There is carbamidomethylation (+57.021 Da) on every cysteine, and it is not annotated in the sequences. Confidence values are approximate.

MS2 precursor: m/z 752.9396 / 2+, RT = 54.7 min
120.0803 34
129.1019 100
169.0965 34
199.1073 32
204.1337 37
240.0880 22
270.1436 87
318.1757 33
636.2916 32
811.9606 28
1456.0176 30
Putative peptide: TPAVTTYKLVINGK
How sure: highly likely
Alternatives: none
Modifications: none
Elemental formula: C69H117N17O20
Precursor error: -1.0 ppm
Matched intensity: 69%
Bonds covered: 4 of 13
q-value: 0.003
From protein: Immunoglobulin G-binding protein G (spg, P06654)
Organism: Streptococcus sp.
Observed mass: 1503.865 Da
Specificity: one end was not made by the enzyme
Marked peaks: [(204.1337, "y2+"), (318.1757, "y3+"), (199.1073, "b2+"), (270.1436, "b3+"), (129.1019, "y1-H2O+"), (169.0965, "int PA")]

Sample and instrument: The sample derives from Homo sapiens. The digesting enzyme was trypsin. These are HCD spectra acquired on LTQ Orbitrap Elite.